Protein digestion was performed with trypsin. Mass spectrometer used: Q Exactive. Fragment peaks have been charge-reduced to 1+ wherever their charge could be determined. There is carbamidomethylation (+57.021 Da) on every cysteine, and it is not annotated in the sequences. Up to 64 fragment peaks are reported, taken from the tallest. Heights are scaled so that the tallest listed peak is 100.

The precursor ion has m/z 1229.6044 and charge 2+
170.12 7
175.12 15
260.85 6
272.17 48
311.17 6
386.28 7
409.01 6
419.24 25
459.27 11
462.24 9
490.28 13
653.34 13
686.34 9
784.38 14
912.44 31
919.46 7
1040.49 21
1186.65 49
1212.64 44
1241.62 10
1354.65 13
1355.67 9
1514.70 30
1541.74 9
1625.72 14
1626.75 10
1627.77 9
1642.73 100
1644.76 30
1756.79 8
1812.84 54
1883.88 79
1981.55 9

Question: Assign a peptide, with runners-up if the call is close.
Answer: {"FLNSLAGIQCNTVQGAMYAFPR": "near certain"}

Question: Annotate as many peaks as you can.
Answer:
1642.73	y14
1883.88	y17
1812.84	y16
272.17	y2
912.44	y8
1514.70	y13
419.24	y3
1040.49	y9
175.12	y1
784.38	y6
1625.72	y14-NH3
490.28	y4
653.34	y5
1354.65	y12
462.24	b4
686.34	b7-NH3